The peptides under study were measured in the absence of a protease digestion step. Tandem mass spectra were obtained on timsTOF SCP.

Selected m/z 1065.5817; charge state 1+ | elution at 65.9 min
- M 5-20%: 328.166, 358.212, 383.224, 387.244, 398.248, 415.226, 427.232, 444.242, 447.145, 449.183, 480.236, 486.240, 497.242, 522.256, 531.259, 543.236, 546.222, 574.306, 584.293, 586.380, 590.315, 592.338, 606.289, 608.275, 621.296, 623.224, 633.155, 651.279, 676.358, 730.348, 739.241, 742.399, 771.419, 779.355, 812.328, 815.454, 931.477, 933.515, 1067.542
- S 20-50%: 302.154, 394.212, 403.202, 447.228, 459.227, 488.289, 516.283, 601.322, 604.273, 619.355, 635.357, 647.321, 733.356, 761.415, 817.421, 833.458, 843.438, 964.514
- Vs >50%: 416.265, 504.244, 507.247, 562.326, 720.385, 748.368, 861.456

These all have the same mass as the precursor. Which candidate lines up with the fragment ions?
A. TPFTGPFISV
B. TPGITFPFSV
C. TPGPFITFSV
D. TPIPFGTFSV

Best fit: A
Matches among the b and y ions: 8 for A, 2 for B, 2 for C and 2 for D.

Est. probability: 99%
Fragment matches:
GPF internal	302.154
PFI internal	358.212
PFTG internal	403.202
b4	447.228
b5-H2O	486.240
b5	504.244
y5	562.326
y6	619.355
PFTGPF internal	647.321
y7	720.385
b7-H2O	730.348
b7	748.368
a8	833.458
b8-H2O	843.438
b8	861.456
y9	964.514